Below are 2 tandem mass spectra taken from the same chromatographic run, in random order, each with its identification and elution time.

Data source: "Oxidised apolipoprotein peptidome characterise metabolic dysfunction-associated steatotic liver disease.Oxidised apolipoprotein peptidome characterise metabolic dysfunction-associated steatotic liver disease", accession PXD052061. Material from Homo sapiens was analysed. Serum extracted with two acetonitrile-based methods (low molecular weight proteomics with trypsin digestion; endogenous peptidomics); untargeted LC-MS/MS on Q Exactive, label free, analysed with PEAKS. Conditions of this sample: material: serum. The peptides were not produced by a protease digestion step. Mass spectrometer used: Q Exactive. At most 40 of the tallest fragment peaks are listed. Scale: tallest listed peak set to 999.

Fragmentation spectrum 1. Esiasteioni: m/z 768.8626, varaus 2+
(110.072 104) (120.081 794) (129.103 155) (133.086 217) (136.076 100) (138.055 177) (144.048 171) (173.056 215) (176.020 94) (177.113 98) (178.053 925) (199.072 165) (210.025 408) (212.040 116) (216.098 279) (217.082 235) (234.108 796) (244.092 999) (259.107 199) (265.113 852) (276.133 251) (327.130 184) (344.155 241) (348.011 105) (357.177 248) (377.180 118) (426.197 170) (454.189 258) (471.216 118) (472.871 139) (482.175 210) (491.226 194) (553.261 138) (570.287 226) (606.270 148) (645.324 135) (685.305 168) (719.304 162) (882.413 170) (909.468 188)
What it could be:
  DGALNVDLTEFQTN (confidence 99%)
Assigned peaks: 120.081 imm(F); 173.056 b2; 216.098 a3; 217.082 y2-NH3; 234.108 y2; 244.092 b3; 276.133 int. FQ; 344.155 y3-H2O; 357.177 b4; 377.180 int. FQT; 454.189 b5-NH3; 471.216 b5; 491.226 y4-H2O; 553.261 b6-NH3; 570.287 b6; 685.305 b7; 882.413 b9-NH3
tR = 47.9 min

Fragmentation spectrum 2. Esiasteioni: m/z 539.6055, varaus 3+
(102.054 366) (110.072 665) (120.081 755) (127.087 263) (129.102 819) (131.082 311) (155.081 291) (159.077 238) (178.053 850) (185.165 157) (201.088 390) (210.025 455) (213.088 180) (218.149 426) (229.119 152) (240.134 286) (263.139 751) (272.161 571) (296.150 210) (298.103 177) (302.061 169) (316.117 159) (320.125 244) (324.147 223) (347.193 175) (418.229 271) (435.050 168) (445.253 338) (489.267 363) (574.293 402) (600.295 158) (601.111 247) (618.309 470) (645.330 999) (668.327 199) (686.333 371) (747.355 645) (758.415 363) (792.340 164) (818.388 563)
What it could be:
  SALVEGEIAEEAAEKA (confidence 99%)
Assigned peaks: 102.054 imm(E); 131.082 a2; 159.077 b2; 218.149 y2; 272.161 b3; 298.103 int. EGE-H2O; 316.117 int. EGE; 347.193 y3; 418.229 y4; 489.267 y5; 600.295 y6-H2O; 618.309 y6; 668.327 b7-H2O; 686.333 b7; 747.355 y7; 818.388 y8
tR = 37.3 min